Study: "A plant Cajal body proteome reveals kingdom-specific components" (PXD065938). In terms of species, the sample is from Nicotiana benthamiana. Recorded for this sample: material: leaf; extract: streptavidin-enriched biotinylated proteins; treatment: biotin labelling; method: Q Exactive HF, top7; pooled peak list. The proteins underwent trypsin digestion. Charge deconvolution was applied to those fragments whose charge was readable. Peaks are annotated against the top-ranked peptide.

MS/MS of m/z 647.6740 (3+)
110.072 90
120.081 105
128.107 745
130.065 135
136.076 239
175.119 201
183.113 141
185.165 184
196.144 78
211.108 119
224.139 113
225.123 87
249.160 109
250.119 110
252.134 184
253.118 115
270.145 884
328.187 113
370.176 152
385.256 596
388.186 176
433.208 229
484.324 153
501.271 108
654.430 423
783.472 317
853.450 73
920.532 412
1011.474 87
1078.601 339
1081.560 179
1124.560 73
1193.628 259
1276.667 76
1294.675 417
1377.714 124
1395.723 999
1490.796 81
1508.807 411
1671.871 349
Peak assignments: 175.119 y1, 385.256 y3, 484.324 y4, 654.430 y6, 783.472 y7, 920.532 y8, 1078.601 y10, 1193.628 y11, 1294.675 y12, 1395.723 y13, 1508.807 y14, 1671.871 y15, 270.145 b2, 433.208 b3, 1276.667 y12-H2O, 1377.714 y13-H2O, 1490.796 y14-H2O, 252.134 b2-H2O, 253.118 b2-NH3, 128.107 a1, 110.072 Imm-H, 136.076 Imm-Y
Rank 1: (ac)-LNYLTTDGTHEGLVPLR (low)
Neutral mass: 1940.000 Da